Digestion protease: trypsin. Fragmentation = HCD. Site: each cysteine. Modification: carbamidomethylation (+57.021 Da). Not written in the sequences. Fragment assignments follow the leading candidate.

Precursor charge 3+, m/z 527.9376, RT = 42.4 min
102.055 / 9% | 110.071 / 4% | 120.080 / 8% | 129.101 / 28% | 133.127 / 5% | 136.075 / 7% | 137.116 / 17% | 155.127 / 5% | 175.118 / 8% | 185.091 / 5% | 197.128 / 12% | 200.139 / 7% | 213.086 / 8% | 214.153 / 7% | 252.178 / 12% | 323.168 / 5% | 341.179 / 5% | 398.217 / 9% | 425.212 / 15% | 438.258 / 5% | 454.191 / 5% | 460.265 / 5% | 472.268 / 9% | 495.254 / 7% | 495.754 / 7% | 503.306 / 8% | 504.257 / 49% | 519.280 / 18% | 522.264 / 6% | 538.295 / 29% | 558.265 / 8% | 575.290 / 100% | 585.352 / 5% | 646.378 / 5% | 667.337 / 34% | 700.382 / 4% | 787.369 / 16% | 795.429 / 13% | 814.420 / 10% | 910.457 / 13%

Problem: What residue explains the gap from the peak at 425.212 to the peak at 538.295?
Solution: Gap of 113.083 observed, consistent with residue mass 113.084 for leucine or isoleucine (L/I).

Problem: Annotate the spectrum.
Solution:
175.12	y1
425.21	y3
538.30	y4
667.34	y5
795.43	y6
398.22	y6^2+
910.46	y7
504.26	y8^2+
460.27	b4
575.29	b5
787.37	b7
495.25	y8-H2O^2+
558.27	b5-NH3
522.26	prec-NH3^3+
185.09	DP-CO internal
213.09	DP internal
341.18	PDK internal
102.06	E immonium
120.08	F immonium
136.08	Y immonium
495.75	y8-H2O^2+ 13C

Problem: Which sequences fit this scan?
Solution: RFGVDPDKELSYR
ID confidence: 0.99